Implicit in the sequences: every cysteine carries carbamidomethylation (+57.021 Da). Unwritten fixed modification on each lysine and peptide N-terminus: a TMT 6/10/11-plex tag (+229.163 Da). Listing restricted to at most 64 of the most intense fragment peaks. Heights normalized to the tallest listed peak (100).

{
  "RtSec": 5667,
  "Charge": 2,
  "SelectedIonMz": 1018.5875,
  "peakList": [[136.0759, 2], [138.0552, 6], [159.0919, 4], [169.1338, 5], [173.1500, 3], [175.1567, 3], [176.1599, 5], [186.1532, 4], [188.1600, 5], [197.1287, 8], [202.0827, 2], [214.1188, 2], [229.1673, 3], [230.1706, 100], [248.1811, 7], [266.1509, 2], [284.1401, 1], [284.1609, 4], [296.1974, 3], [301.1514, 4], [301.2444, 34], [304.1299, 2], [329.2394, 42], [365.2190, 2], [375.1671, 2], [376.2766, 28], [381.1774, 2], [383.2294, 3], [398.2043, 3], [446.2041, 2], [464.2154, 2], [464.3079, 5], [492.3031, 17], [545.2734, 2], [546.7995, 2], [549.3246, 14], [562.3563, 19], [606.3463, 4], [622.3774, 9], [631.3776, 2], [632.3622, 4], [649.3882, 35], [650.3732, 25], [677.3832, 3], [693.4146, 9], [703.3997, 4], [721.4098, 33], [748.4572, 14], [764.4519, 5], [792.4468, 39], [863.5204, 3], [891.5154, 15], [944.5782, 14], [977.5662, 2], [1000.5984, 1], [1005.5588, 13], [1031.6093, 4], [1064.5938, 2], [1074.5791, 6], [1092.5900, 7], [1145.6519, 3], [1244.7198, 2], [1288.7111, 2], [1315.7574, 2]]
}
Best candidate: VYGTAAVNSPVVSWK
Chance of being right: 0.99
Modified residues: only the fixed ones | Chemical formula: C89[13C]8H152N20[15N]2O25 | Backbone bonds with an ion: 13 of 14 | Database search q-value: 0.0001 | Species: Mus musculus
Fragment assignments:
m/z 230.1706: intact tag
m/z 329.2394: b1
m/z 792.4468: b6
m/z 649.3882: y3
m/z 301.2444: a1
m/z 721.4098: b5
m/z 376.2766: y1
m/z 650.3732: b4
m/z 562.3563: y2
m/z 492.3031: b2
m/z 891.5154: b7
m/z 549.3246: b3
m/z 748.4572: y4
m/z 944.5782: y6
m/z 1005.5588: b8
m/z 622.3774: a4
m/z 693.4146: a5
m/z 197.1287: PV internal
m/z 1092.5900: b9
m/z 1074.5791: b9-H2O
m/z 764.4519: a6
m/z 169.1338: PV-CO internal
m/z 464.3079: a2
m/z 301.1514: VNS internal
m/z 1031.6093: y7
m/z 159.0919: imm(W)
m/z 284.1609: SPV internal
m/z 632.3622: b4-H2O
m/z 703.3997: b5-H2O
m/z 296.1974: PVV internal
m/z 1145.6519: y8
m/z 383.2294: SPVV internal
m/z 398.2043: VNSP internal
m/z 863.5204: a7
m/z 631.3776: y3-H2O
m/z 1244.7198: y9
m/z 1064.5938: a9
m/z 1288.7111: b11
m/z 202.0827: NS internal
m/z 136.0759: imm(Y)
m/z 214.1188: VN internal
m/z 266.1509: SPV-H2O internal
m/z 977.5662: a8
m/z 1315.7574: y10

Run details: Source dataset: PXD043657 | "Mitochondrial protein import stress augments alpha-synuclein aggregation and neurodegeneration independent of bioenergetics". Biological source: Mus musculus. Experimental condition: material: spinal cord, Triton X-100 insoluble fraction; extract: 0.5% Triton X-100 insoluble fraction. The peptides result from digestion with trypsin. The experiment used Orbitrap Fusion Lumos as its mass spectrometer.